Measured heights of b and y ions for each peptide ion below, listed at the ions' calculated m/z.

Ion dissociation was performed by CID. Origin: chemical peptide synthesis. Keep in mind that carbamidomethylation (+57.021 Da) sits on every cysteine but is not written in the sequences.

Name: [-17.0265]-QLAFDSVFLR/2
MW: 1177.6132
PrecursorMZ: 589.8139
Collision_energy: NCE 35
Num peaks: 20
175.119 8 y1+
225.123 46 b2+
288.203 30 y2+
296.160 8 b3+
311.190 3 y5++
368.703 4 y6++
435.271 86 y3+
442.237 13 y7++
443.229 57 b4+
477.756 100 y8++
534.340 39 y4+
558.256 86 b5+
621.372 25 y5+
645.288 21 b6+
736.399 55 y6+
744.356 53 b7+
883.467 11 y7+
891.425 23 b8+
954.504 3 y8+
1004.509 32 b9+

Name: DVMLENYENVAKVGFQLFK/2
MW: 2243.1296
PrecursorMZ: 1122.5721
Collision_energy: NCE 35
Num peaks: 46
346.143 4 b3+
407.265 10 y3+
459.227 5 b4+
519.311 2 y9++
535.324 8 y4+
568.845 2 y10++
588.270 7 b5+
625.866 2 y11++
682.392 11 y5+
690.388 3 y12++
702.313 4 b6+
703.835 2 b12++
739.414 100 y6+
753.369 2 b13++
771.919 4 y13++
781.880 3 b14++
828.941 33 y14++
838.482 69 y7+
855.414 2 b15++
865.376 23 b7+
893.462 18 y15++
919.443 7 b16++
950.004 36 y16++
966.577 56 y8+
975.985 12 b17++
994.419 14 b8+
1015.524 47 y17++
1037.614 87 y9+
1049.519 6 b18++
1065.059 67 y18++
1108.462 7 b9+
1136.683 20 y10+
1207.530 56 b10+
1250.726 53 y11+
1278.567 23 b11+
1379.768 41 y12+
1406.662 4 b12+
1505.730 75 b13+
1542.832 25 y13+
1562.752 7 b14+
1656.874 30 y14+
1709.820 8 b15+
1785.917 19 y15+
1837.879 6 b16+
1899.001 5 y16+
1950.963 10 b17+

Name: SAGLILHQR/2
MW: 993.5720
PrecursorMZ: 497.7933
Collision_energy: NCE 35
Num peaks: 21
159.076 7 b2+
175.119 33 y1+
216.098 26 b3+
277.164 6 y4++
303.178 39 y2+
329.182 29 b4+
333.706 11 y5++
346.708 6 b7++
390.248 30 y6++
410.737 13 b8++
418.759 68 y7++
440.236 77 y3+
442.266 23 b5+
454.277 17 y8++
553.320 100 y4+
555.350 11 b6+
666.405 77 y5+
692.409 18 b7+
779.489 12 y6+
820.468 17 b8+
836.510 8 y7+

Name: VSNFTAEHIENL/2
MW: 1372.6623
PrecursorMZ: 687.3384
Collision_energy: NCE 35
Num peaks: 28
246.145 22 y2+
301.151 6 b3+
375.187 4 y3+
413.209 3 y7++
443.706 23 b8++
448.219 13 b4+
463.733 1 y8++
488.271 5 y4+
500.248 5 b9++
537.267 4 y9++
549.267 8 b5+
564.770 16 b10++
594.288 16 y10++
620.304 17 b6+
621.791 100 b11++
625.330 23 y5+
637.804 14 y11++
749.346 6 b7+
754.373 16 y6+
825.410 30 y7+
886.405 13 b8+
926.458 48 y8+
999.489 34 b9+
1073.526 21 y9+
1128.532 94 b10+
1187.569 9 y10+
1242.575 5 b11+
1274.601 3 y11+

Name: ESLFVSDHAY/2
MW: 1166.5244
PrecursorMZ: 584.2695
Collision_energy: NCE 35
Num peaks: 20
182.081 11 y1+
217.082 51 b2+
253.118 4 y2+
330.166 54 b3+
346.156 1 y6++
390.177 10 y3+
458.214 4 b8++
476.232 22 y8++
477.234 51 b4+
493.733 21 b9++
505.204 21 y4+
576.303 43 b5+
592.236 76 y5+
663.335 8 b6+
691.305 98 y6+
778.362 2 b7+
838.373 100 y7+
915.421 6 b8+
951.457 76 y8+
986.458 25 b9+

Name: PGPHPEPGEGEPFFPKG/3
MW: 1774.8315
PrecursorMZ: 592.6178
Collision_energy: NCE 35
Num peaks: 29
204.134 1 y2+
301.187 11 y3+
308.148 2 b6++
346.692 54 y6++
385.185 2 b8++
389.193 17 b4+
411.213 18 y7++
439.724 1 y8++
448.255 5 y4+
449.706 19 b9++
478.217 17 b10++
532.756 1 y10++
542.738 100 b11++
581.282 30 y11++
615.289 20 b6+
664.799 7 b13++
692.377 58 y6+
694.330 27 y13++
738.333 22 b14++
769.363 2 b8+
786.859 3 b15++
811.386 3 y15++
821.419 5 y7+
839.897 1 y16++
878.441 7 y8+
898.405 7 b9+
955.427 7 b10+
1084.469 13 b11+
1161.557 2 y11+

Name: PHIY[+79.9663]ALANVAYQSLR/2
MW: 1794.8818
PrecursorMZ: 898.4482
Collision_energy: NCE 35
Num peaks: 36
288.203 2 y2+
348.203 7 b3+
375.235 15 y3+
418.735 1 y7++
423.699 6 b7++
475.756 2 y8++
503.294 17 y4+
511.275 3 y9++
591.233 19 b4+
603.336 2 y11++
647.305 1 b11++
662.270 20 b5+
666.357 53 y5+
711.334 3 b12++
724.850 4 y12++
737.394 74 y6+
754.850 6 b13++
775.354 40 b6+
781.392 8 y13++
811.392 4 b14++
836.462 41 y7+
846.391 43 b7+
849.922 100 y14++
950.505 60 y8+
960.434 18 b8+
1021.543 75 y9+
1059.502 52 b9+
1130.539 44 b10+
1134.627 39 y10+
1205.664 30 y11+
1293.603 26 b11+
1421.661 22 b12+
1448.693 41 y12+
1508.693 2 b13+
1561.777 57 y13+
1621.777 5 b14+

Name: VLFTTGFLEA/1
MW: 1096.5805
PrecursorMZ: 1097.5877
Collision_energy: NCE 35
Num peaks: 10
461.276 1 b4+
536.271 2 y5+
562.324 1 b5+
619.345 6 b6+
637.319 10 y6+
738.367 13 y7+
766.413 27 b7+
879.497 55 b8+
885.435 17 y8+
1008.540 100 b9+